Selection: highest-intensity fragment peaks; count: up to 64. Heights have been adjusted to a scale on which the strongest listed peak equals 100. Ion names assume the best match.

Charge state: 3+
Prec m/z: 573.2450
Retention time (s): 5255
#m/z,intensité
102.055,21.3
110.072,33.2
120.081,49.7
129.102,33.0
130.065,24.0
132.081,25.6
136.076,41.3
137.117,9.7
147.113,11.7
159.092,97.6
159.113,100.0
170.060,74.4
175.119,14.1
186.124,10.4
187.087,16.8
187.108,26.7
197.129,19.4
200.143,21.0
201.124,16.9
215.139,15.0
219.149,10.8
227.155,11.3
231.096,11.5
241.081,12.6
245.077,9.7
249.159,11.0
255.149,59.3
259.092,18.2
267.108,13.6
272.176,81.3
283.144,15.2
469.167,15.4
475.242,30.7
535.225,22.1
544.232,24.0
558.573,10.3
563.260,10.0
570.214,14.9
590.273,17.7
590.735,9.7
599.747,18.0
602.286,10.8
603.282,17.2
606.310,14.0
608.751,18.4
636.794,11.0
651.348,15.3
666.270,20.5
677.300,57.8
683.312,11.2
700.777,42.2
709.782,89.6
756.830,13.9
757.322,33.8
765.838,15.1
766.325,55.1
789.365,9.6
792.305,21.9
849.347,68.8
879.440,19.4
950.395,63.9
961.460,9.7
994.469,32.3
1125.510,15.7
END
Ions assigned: 102.06 [imm. E] | 110.07 [imm. H] | 159.09 [imm. W] | 175.12 [y(1)+] | 201.12 [int(LS)] | 245.08 [int(DE)] | 267.11 [int(EH)] | 272.18 [a(2)+] | 469.17 [int(SDEH)] | 475.24 [y(3)+] | 535.23 [y(9)-H2O++] | 544.23 [y(9)++] | 590.27 [y(4)+] | 599.75 [y(10)-H2O++] | 608.75 [y(10)++] | 666.27 [y(11)++] | 677.30 [y(5)+] | 700.78 [y(12)-H2O++] | 709.78 [y(12)++] | 757.32 [y(13)-H2O++] | 766.33 [y(13)++] | 849.35 [y(7)+] | 950.40 [y(8)+]
Call: WLSDEHTGN(deam)SDNWR [99%]
Formula: C73H100N22O27
Theoretical neutral mass: 1716.7128 Da
Precursor error: +0.2 ppm
Explained intensity: 49%
Bonds covered: 11 of 13
Measured neutral mass: 1716.713 Da

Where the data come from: Organism of origin: Homo sapiens. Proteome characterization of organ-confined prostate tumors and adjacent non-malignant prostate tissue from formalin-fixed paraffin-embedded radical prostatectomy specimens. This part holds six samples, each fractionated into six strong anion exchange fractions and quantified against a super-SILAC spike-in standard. For digestion, trypsin was used. Fragmentation mode: HCD.